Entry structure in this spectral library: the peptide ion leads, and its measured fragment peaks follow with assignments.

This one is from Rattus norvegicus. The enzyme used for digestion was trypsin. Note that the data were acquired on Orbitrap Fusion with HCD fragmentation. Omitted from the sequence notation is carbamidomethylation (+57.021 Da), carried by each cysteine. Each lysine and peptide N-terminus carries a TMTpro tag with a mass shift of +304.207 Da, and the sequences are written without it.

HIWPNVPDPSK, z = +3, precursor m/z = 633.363
159.092;26 "imm W"
167.081;8 "int. PS-H2O"
173.499;17
175.119;6
184.108;14 "int. PN-CO"
185.092;18 "int. PS"
212.103;70 "int. PN"
213.087;17 "int. PD"
230.170;14
233.180;5
266.150;7
278.182;8 "b2²⁺"
283.176;10
305.214;16 "cleaved tag"
311.171;19 "int. PNV"
318.206;37 "y3²⁺"
323.225;10
355.219;6
357.224;10
371.222;23 "b3²⁺"
375.719;6 "y4²⁺"
388.288;7
414.278;19 "a1"
419.748;27 "b4²⁺"
441.270;5
442.273;85 "b1"
451.320;43 "y1"
454.259;4
476.770;10 "b5²⁺"
527.362;14 "a2"
538.351;31 "y2"
555.357;84 "b2"
566.346;4
635.404;100 "y3"
697.446;7
713.441;22 "a3"
741.436;52 "b3"
750.430;9 "y4"
847.483;29 "y5"
952.532;6 "b5"
Estimated confidence: very high

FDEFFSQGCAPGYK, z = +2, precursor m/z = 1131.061
120.081;5 "imm F"
173.501;21
198.087;3
230.170;21
232.177;5
233.180;19
305.214;18 "cleaved tag"
388.288;5
424.288;11 "a1"
451.320;53 "y1"
452.283;21 "b1"
539.294;5
548.373;6
567.309;33 "b2"
608.319;4
614.383;15 "y2"
668.357;6 "a3"
671.404;7 "y3"
696.352;39 "b3"
767.455;7
768.457;100 "y4"
815.424;16 "a4"
839.494;15 "y5"
843.419;33 "b4"
962.494;9 "a5"
990.487;23 "b5"
999.524;7 "y6"
1049.529;3 "a6"
1056.544;14 "y7"
1077.519;9 "b6"
1094.548;4
1167.577;6 "y8-NH3"
1177.583;4 "a7"
1187.565;4 "b7-H2O"
1205.578;8 "b7"
1271.633;5 "y9"
1331.621;8
1394.636;6 "a9"
1422.628;7 "b9"
1493.672;8 "b10"
Estimated confidence: very high

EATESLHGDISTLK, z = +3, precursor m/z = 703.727
173.499;25
175.119;8
195.087;17 "int. HG"
230.170;32
233.180;12
292.104;7
305.214;29 "cleaved tag"
310.114;30 "int. HGD"
323.225;8
388.288;14
402.706;8
423.199;10 "int. LHGD"
434.257;22 "b1"
442.273;7
451.320;100 "y1"
505.294;20 "b2"
509.303;7
536.783;21 "b7²⁺"
564.404;27 "y2"
565.294;15 "b8²⁺"
587.840;8 "y8²⁺"
588.340;10 "y8²⁺ iso1"
606.342;20 "b3"
622.807;76 "b9²⁺"
665.451;25 "y3"
714.361;9
735.384;36 "b4"
752.484;52 "y4"
794.422;8 "a5"
804.406;32 "b5-H2O"
822.416;81 "b5"
865.569;16 "y5"
907.505;17 "a6"
917.490;30 "b6-H2O"
935.500;53 "b6"
978.028;9
1037.616;32 "y7"
1246.620;8
1247.624;9
1251.641;13
Estimated confidence: very high